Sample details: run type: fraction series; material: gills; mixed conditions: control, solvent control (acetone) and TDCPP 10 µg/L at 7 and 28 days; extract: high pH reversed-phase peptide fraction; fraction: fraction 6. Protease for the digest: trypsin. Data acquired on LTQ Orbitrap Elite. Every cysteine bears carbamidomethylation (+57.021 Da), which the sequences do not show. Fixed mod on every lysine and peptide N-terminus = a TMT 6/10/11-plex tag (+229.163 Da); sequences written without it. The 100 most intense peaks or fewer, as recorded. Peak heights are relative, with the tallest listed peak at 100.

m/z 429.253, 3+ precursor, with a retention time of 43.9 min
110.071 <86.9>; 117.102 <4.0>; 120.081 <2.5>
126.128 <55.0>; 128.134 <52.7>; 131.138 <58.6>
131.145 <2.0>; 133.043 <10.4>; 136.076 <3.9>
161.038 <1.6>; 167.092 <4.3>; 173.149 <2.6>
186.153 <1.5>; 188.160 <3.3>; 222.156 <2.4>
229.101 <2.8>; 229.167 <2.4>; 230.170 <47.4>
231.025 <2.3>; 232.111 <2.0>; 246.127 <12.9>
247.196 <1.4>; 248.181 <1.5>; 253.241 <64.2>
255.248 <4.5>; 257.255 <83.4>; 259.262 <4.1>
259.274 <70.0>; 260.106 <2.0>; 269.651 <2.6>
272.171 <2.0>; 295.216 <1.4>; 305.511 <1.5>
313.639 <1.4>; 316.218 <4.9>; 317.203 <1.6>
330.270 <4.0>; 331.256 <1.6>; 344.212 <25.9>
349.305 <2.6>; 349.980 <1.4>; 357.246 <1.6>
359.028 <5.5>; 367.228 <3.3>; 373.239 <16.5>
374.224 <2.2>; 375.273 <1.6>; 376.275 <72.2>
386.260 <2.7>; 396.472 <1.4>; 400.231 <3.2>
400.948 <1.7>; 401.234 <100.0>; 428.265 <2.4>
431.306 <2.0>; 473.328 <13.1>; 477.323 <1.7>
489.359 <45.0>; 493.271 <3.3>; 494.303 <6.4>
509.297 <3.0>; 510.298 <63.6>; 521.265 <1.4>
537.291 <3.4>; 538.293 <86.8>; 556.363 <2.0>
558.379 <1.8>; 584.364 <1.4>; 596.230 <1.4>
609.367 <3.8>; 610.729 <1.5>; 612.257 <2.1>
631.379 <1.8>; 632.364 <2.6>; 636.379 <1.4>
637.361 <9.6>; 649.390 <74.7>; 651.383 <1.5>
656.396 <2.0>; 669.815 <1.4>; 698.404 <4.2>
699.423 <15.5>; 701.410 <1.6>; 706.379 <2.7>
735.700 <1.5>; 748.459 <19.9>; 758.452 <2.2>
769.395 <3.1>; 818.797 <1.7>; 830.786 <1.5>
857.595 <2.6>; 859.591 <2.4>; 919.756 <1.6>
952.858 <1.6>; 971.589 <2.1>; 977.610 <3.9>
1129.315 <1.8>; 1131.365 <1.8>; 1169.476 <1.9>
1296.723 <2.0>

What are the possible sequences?
NGHVCIK
Estimated probability: 99%

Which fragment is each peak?
110.07: imm. H
126.13: reporter
128.13: reporter
131.14: reporter
131.15: reporter
133.04: imm. C(cam)
230.17: tag ion
232.11: internal-VC-CO
260.11: internal-VC
269.65: b3++
316.22: a1
344.21: b1
373.24: a2
376.28: y1
401.23: b2
489.36: y2
510.30: a3
521.27: b3-NH3
538.29: b3
609.37: a4
631.38: y3-H2O
632.36: y3-NH3
637.36: b4
649.39: y3
748.46: y4

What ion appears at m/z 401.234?
Assignment for m/z 401.234: b2, i.e. the first 2 residues (NG), charge 1+.

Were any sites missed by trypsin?
Count: 0.

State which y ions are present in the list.
y1, y2, y3 and y4.

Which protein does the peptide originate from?
Translation initiation factor 5A (MGAL_10B070807, A0A8B6BUC5), residues 31 to 37.